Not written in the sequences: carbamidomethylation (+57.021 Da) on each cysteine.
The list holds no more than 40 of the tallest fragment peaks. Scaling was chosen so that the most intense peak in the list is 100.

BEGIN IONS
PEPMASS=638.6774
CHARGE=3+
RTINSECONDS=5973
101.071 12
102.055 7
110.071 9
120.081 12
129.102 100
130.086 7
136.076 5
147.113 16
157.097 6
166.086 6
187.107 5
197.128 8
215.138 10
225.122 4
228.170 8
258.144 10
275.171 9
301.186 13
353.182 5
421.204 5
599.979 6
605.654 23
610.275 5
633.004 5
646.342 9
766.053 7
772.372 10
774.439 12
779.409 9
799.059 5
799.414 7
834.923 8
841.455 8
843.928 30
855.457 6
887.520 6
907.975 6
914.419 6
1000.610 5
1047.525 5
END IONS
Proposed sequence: VKENENAELLKELEQK 99%
Residues the ladder does not order: N4-E8, E12-E14
Ions assigned: 147.11 (y1) | 275.17 (y2) | 646.34 (y5) | 774.44 (y6) | 887.52 (y7) | 1000.61 (y8) | 779.41 (y13²⁺) | 843.93 (y14²⁺) | 907.98 (y15²⁺) | 605.65 (y15³⁺) | 228.17 (b2) | 914.42 (b8) | 129.10 (y1-H2O) | 130.09 (y1-NH3) | 258.14 (y2-NH3) | 834.92 (y14-H2O²⁺) | 633.00 (precursor-NH3³⁺) | 101.07 (Q immonium) | 102.06 (E immonium)

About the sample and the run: Sampled organism(s): Homo sapiens. Sample conditions: material: brain; extract: sarkosyl-insoluble fraction; method: label-free LC-MS/MS, Q Exactive Plus. Digestion protease: trypsin. Spectra were acquired by HCD fragmentation.